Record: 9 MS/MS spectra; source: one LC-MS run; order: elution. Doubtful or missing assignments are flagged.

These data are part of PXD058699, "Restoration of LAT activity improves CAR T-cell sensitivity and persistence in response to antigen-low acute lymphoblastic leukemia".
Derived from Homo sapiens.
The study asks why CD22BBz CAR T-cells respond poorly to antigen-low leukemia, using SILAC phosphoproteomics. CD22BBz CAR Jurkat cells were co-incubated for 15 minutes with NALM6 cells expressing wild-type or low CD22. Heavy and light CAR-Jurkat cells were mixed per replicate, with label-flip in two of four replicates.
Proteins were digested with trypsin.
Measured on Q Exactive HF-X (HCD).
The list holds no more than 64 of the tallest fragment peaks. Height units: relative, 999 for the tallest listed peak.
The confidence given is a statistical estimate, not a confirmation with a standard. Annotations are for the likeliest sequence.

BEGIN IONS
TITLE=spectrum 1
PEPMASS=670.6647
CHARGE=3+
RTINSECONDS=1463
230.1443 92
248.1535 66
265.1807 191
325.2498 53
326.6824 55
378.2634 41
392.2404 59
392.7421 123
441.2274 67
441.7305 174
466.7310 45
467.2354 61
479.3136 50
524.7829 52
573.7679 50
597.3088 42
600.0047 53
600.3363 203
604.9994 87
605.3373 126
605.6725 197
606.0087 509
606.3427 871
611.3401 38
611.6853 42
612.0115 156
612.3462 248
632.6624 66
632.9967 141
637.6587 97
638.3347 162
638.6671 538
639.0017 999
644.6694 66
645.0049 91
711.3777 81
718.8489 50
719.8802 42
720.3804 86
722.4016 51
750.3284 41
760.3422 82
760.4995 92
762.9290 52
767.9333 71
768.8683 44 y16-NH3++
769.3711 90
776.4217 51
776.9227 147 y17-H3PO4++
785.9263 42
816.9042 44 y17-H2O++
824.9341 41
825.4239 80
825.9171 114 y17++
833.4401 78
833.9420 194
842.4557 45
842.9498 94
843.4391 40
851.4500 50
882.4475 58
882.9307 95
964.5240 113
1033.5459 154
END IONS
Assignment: QSSGPSSS[Phospho]PAAAAAPEK[Label:2H(4)]PGPK[Label:2H(4)] (0.30); else QSSGPSS[Phospho]SPAAAAAPEK[Label:2H(4)]PGPK[Label:2H(4)] (0.05); else QSSGPS[Phospho]SSPAAAAAPEK[Label:2H(4)]PGPK[Label:2H(4)] (0.05)

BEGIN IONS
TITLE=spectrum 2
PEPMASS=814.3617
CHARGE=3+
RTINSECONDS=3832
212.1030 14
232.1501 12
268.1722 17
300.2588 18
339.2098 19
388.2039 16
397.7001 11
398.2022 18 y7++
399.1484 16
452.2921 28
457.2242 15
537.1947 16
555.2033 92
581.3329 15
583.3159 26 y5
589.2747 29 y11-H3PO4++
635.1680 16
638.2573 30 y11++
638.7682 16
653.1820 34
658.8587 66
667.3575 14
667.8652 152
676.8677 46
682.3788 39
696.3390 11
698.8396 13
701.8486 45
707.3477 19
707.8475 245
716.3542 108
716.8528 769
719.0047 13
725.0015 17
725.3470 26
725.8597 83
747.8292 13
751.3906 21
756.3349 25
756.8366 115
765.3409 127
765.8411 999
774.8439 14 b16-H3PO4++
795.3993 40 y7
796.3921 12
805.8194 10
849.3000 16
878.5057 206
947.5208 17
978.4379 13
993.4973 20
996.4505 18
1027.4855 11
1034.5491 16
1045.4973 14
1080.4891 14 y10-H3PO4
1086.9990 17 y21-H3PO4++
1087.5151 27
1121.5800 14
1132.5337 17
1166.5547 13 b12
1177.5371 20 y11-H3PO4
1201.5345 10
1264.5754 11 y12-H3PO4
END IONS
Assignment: GLPNGPTHAFSSPSES[Phospho]PDSTVDR[Label:13C(6)] (0.80); else GLPNGPTHAFSSPS[Phospho]ESPDSTVDR[Label:13C(6)] (0.10)
Taxon: Homo sapiens

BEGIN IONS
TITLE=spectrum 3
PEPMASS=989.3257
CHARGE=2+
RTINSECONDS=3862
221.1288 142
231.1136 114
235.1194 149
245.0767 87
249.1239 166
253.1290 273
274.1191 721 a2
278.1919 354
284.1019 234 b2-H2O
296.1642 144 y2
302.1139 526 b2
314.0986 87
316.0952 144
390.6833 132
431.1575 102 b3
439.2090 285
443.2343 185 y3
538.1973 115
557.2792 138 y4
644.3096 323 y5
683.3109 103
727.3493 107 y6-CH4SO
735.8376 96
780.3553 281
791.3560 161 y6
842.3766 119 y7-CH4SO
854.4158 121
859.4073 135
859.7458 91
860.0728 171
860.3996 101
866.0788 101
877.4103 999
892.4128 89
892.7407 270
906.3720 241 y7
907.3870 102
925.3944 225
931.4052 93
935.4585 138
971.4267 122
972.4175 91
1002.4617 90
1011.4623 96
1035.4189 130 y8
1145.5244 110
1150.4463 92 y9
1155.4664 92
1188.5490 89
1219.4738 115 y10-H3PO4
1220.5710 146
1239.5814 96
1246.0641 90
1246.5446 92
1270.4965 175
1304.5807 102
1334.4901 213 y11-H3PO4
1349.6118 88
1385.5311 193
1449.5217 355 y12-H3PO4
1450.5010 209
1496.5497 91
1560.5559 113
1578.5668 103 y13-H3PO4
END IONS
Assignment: DWEDDS[Phospho]DEDM[Oxidation]SNFDR[Label:13C(6)] (0.99)
Elemental formula: C69[13C]6H103N20O39PS; Taxon: Homo sapiens; Order taken from the database: D1-W2, D4-S6, D14-R15

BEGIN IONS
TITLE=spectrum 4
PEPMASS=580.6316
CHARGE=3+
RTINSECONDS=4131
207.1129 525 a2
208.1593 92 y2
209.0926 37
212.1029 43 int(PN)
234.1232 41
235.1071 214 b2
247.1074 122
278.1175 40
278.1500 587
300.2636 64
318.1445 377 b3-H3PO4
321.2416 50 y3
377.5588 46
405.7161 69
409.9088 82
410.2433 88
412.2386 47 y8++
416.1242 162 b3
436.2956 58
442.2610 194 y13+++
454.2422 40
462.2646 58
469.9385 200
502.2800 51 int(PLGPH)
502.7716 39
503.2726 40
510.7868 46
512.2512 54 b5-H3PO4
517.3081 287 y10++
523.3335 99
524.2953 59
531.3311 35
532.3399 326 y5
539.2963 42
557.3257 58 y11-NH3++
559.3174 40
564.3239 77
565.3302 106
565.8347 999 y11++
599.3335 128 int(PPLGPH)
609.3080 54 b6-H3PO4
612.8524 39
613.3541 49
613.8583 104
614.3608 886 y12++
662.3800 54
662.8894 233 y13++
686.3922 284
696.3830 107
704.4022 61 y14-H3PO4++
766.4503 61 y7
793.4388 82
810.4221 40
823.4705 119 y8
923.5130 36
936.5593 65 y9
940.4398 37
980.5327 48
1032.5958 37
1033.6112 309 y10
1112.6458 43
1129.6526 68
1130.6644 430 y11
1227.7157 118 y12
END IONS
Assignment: AYT[Phospho]PPPPLGPHPNLGK[Label:2H(4)] (0.99)
Elemental formula: C78H115[2H]4N20O23P; Taxon: Homo sapiens; Order taken from the database: A1-Y2, P10-H11, P12-N13, G15-K16

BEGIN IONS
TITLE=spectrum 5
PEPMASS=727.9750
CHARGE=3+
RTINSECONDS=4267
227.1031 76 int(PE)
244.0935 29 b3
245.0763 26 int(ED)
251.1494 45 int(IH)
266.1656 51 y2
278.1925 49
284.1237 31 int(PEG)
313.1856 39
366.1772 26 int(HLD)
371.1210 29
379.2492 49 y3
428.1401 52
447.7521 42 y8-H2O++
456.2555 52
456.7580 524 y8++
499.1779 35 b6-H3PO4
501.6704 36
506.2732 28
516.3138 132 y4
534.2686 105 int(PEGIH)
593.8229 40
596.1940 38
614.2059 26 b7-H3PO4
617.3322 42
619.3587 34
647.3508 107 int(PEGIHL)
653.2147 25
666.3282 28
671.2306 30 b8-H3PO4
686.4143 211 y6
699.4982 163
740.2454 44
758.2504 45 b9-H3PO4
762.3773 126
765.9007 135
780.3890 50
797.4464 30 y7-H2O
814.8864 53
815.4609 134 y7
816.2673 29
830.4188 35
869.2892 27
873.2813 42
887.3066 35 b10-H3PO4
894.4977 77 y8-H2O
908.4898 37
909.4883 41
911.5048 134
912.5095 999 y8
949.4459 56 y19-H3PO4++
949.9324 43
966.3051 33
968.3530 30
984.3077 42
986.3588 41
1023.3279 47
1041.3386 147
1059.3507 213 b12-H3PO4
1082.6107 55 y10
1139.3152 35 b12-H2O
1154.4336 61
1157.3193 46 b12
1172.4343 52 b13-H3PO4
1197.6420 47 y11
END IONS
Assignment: GEGGS[Phospho]EDGSEDGLPEGIHLDK[Label:2H(4)] (0.60); else GEGGSEDGS[Phospho]EDGLPEGIHLDK[Label:2H(4)] (0.35)
Taxon: Homo sapiens

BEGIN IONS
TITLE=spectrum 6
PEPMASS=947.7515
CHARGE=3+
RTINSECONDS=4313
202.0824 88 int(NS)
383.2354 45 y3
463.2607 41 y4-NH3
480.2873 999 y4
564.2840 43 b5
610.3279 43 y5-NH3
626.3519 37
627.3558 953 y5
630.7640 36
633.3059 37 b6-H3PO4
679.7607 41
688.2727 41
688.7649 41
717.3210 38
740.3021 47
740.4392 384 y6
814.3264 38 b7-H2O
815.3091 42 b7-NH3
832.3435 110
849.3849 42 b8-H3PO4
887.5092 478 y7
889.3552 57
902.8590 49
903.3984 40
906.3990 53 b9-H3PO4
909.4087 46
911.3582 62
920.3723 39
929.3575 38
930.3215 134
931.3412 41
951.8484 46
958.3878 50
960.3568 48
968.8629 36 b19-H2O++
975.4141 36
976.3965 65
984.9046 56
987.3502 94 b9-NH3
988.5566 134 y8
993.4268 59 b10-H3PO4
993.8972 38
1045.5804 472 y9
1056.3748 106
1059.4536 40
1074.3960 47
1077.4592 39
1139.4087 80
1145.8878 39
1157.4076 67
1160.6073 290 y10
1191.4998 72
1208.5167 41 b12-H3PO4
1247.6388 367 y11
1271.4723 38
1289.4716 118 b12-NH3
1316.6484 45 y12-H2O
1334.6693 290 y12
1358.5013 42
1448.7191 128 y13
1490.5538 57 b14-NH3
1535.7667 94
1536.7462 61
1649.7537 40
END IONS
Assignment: QGSR[Label:13C(6)]ES[Phospho]TDGSTNSNSSDGTFIFPTTR[Label:13C(6)] (0.70); else QGS[Phospho]R[Label:13C(6)]ESTDGSTNSNSSDGTFIFPTTR[Label:13C(6)] (0.15); else QGSR[Label:13C(6)]EST[Phospho]DGSTNSNSSDGTFIFPTTR[Label:13C(6)] (0.10)
Taxon: Homo sapiens

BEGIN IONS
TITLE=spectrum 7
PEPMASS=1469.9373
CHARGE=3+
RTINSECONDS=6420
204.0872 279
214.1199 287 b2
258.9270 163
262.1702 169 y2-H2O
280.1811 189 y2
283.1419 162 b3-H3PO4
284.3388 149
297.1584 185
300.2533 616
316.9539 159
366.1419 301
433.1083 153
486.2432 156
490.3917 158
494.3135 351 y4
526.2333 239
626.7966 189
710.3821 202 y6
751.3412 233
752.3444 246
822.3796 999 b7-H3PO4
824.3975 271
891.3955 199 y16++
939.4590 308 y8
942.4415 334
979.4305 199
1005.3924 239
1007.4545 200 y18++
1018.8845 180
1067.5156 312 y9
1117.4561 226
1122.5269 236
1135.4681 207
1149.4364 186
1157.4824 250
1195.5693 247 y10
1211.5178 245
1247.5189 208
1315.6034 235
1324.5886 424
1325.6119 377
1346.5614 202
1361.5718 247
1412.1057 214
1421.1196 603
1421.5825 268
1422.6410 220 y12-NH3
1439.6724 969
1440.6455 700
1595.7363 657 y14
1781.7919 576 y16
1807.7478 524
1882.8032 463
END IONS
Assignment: NVS[Phospho]YK[Label:2H(4)]EDDDFETDS[Phospho]DDLIEMTGEGVDEQQDNSETIEK[Label:2H(4)] (0.40); else NVS[Phospho]YK[Label:2H(4)]EDDDFET[Phospho]DSDDLIEMTGEGVDEQQDNSETIEK[Label:2H(4)] (0.25); else NVSYK[Label:2H(4)]EDDDFET[Phospho]DS[Phospho]DDLIEMTGEGVDEQQDNSETIEK[Label:2H(4)] (0.15)

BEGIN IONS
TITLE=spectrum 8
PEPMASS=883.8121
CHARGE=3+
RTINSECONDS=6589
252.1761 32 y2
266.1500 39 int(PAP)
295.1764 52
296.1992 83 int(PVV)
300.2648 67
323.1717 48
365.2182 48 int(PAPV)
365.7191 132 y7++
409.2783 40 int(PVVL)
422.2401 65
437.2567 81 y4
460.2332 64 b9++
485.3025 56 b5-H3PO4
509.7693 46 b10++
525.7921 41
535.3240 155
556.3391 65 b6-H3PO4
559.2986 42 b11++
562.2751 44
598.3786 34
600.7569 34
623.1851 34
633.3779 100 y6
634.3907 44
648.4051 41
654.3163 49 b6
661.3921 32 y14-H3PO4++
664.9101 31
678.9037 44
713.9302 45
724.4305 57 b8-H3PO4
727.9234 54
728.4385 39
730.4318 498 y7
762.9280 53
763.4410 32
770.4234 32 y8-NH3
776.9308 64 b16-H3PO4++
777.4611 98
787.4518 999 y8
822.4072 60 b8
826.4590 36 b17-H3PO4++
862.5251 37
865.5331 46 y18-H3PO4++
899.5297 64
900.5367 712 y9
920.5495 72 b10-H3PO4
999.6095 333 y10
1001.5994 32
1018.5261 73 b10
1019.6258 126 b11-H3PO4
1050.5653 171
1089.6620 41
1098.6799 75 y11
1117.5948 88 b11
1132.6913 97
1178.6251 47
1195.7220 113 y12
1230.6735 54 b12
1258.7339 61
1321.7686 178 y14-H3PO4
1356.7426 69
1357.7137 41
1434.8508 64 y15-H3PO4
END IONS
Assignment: AT[Phospho]PTK[Label:2H(4)]APAPVVLGS[Phospho]PVVLGPPVGQAR[Label:13C(6)] (0.75); else ATPT[Phospho]K[Label:2H(4)]APAPVVLGS[Phospho]PVVLGPPVGQAR[Label:13C(6)] (0.20)
Taxon: Homo sapiens

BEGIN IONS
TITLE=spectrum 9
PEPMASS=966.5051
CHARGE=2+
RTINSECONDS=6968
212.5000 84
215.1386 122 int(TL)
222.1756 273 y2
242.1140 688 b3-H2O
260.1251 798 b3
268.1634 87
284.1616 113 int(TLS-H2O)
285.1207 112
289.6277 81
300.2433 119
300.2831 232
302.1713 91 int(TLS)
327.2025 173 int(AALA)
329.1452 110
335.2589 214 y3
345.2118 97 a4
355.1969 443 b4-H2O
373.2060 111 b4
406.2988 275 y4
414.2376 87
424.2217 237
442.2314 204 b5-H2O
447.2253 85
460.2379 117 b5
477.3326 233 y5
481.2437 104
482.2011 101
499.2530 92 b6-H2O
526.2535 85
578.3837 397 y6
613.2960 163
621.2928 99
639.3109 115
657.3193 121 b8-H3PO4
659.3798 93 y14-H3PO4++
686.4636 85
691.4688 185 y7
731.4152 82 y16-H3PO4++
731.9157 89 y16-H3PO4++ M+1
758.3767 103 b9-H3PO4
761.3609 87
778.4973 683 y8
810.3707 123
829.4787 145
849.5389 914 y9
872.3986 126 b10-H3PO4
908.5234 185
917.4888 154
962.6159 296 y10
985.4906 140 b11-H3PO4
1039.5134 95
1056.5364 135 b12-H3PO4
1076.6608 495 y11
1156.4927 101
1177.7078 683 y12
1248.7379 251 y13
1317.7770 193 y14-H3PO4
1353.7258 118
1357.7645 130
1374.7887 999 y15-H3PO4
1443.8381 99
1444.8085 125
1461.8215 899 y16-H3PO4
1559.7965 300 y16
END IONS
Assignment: SATLSGS[Phospho]ATNLASLTAALAK[Label:2H(4)] (0.99)
Elemental formula: C78H135[2H]4N22O32P; Taxon: Homo sapiens; Order taken from the database: S1-T3, G6-S7, A19-K20